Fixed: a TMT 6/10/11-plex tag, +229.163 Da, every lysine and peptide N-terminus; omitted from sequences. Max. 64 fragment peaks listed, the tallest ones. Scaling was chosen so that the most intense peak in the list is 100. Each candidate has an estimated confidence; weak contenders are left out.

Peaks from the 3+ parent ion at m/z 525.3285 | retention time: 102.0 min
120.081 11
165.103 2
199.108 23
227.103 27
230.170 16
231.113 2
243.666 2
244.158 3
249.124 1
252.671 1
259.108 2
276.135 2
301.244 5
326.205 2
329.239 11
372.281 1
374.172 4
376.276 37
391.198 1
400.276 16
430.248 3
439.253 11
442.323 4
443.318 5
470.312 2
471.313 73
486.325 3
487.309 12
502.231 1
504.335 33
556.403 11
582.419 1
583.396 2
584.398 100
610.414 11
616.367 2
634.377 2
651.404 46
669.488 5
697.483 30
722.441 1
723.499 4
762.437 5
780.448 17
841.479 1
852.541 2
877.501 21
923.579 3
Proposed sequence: VLPAIEAFQK - high, 99%
Modifications: only the fixed ones
Formula: C69[13C]8H126N14[15N]2O18
Theoretical neutral mass: 1572.9645 Da
Intensity explained: 36%
Species: Drosophila melanogaster
Residues whose order the peaks leave open: P3-A4
Assigned peaks:
| m/z | ion |
|---|---|
| 120.081 | imm F |
| 230.170 | whole tag |
| 244.158 | y2-NH3²⁺ |
| 252.671 | y2²⁺ |
| 301.244 | a1 |
| 326.205 | y3²⁺ |
| 329.239 | b1 |
| 376.276 | y1 |
| 442.323 | b2 |
| 486.325 | y2-H2O |
| 487.309 | y2-NH3 |
| 504.335 | y2 |
| 582.419 | a4 |
| 610.414 | b4 |
| 634.377 | y3-NH3 |
| 651.404 | y3 |
| 722.441 | y4 |
| 723.499 | b5 |
| 852.541 | b6 |
| 923.579 | b7 |
Looks chimeric with: VAALIPEFQK [z=3] - b2 400.276, b3 471.313, b4 584.398, b5 697.483, y4 780.448, y5 877.501

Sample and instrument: Origin (species): Drosophila melanogaster. Recorded for this sample: run type: fraction series; strain: w1118; material: thorax (skeletal muscle), male; mixed conditions: age 1 week and 8 weeks; fraction: 11. Digestion protease: trypsin. Measured on Orbitrap Fusion (HCD).